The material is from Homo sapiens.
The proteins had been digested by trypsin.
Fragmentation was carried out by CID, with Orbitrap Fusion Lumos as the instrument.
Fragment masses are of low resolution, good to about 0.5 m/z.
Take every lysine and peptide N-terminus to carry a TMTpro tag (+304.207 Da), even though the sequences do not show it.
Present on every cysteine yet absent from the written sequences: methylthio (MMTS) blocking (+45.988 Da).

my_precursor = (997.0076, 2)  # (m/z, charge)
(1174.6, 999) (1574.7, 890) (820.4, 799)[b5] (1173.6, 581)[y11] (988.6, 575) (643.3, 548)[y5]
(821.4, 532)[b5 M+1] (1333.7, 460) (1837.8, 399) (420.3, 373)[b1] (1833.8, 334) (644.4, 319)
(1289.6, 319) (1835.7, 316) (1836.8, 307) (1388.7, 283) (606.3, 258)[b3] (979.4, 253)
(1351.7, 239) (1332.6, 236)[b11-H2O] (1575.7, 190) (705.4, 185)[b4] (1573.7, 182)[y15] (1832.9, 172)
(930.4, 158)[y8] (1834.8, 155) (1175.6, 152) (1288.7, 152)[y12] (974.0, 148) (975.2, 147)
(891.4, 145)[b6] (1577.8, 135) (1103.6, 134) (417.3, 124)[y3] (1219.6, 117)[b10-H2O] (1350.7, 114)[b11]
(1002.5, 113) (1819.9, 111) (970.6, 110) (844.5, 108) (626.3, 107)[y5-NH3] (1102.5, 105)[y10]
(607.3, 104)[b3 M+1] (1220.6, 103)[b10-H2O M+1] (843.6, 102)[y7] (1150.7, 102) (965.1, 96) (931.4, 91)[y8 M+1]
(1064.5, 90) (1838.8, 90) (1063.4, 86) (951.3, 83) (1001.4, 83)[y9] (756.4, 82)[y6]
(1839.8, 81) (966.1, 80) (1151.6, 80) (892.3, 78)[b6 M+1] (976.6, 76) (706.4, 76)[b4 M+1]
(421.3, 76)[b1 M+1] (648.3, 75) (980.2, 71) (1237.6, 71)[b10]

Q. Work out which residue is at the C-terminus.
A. The residue is arginine (R).

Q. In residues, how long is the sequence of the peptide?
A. 16 residues in total.

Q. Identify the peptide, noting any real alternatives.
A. DGEVDATASSIPELER
Chance of being right: 99%

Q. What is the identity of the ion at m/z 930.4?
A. Peak at m/z 930.4, assigned y8: the last 8 residues (SSIPELER), charge 1+.

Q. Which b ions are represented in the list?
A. b1, b3, b4, b5, b6, b10 and b11.